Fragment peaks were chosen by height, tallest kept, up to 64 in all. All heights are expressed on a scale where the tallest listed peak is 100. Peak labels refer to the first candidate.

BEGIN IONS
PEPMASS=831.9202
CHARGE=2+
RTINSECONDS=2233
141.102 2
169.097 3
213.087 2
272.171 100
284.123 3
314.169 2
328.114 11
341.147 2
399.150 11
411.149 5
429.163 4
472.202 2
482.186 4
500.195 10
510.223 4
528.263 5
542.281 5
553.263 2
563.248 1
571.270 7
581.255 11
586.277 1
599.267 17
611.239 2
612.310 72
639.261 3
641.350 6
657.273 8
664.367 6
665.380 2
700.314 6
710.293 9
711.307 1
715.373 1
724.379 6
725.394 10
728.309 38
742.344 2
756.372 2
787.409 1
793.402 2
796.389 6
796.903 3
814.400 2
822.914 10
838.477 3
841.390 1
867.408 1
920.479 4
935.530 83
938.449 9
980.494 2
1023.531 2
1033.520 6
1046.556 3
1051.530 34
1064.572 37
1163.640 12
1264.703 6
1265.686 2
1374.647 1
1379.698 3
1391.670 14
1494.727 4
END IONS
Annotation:
ion	m/z
y2 +PR	272.171
y5 +PQD	612.310
y6 +L	725.394
y7 +L	838.477
y8 +P	935.530
y9 +E	1064.572
y10 +V	1163.640
b2 +AP	169.097
b3 +D	284.123
b4 +D	399.150
b5 +T	500.195
b6 +V	599.267
b7 +E	728.309
b9 +PL	938.449
b10 +L	1051.530
b13 +PQD	1391.670
y9-18	1046.556
b5-18	482.186
b6-18	581.255
b7-18	710.293
b10-18	1033.520
b13-17	1374.647
a2	141.102
a5	472.202
a6	571.270
a7	700.314
a10	1023.531
parent-18^2+	822.914
int(PD)	213.087
int(PDD)	328.114
int(PQD)	341.147
int(PDDT)	429.163
int(PDDTVE)	657.273
int(PLLPQD)	664.367
First choice: APDDTVEPLLPQDPR (secure)
Elemental formula: C72H115N19O26
Calculated mass: 1661.8261 Da
Matched intensity: 86%
Measured neutral mass: 1661.826 Da
Order taken from the database: A1-P2, P11-D13, P14-R15

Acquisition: Conditions of this sample: run type: standard. Fragmentation: HCD. Sample: chemically synthesised peptides.